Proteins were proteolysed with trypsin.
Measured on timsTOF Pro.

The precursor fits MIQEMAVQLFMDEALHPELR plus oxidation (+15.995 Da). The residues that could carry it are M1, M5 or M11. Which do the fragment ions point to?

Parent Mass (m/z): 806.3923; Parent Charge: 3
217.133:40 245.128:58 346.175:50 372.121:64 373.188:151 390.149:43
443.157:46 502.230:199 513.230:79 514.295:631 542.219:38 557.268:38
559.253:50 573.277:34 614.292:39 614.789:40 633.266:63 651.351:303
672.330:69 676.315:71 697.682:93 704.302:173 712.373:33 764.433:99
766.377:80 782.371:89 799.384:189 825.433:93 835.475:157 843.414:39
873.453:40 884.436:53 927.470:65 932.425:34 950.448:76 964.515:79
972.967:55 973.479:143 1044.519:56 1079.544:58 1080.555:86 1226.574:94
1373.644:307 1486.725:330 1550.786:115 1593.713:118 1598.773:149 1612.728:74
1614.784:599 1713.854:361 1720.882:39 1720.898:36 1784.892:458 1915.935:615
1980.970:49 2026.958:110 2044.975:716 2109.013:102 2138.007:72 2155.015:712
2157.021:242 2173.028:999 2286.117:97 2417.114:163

Assigned site M11: MIQEMAVQLFM(+15.99)DEALHPELR. It is M11, and not M5, that fits y13 at 1614.784, y14 at 1713.854 and y15 at 1784.892. Looking at y16 at 1915.935, y17 at 2044.975 and y18 at 2173.028, the match is with M11, not with M1.

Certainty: very high
Peak assignments:
514.295	y4
651.351	y5
764.433	y6
835.475	y7
964.515	y8
1079.544	y9
1226.574	y10
1373.644	y11
1486.725	y12
1614.784	y13
1713.854	y14
1784.892	y15
1915.935	y16
2044.975	y17
2173.028	y18
2286.117	y19
245.128	b2
373.188	b3
502.230	b4
633.266	b5
704.302	b6
1044.519	b9
1550.786	y13-CH4SO
799.384	y13-NH3++
1720.898	y15-CH4SO
884.436	y15-NH3++
1980.970	y17-CH4SO
2026.958	y17-H2O
2155.015	y18-H2O
217.133	a2
676.315	a6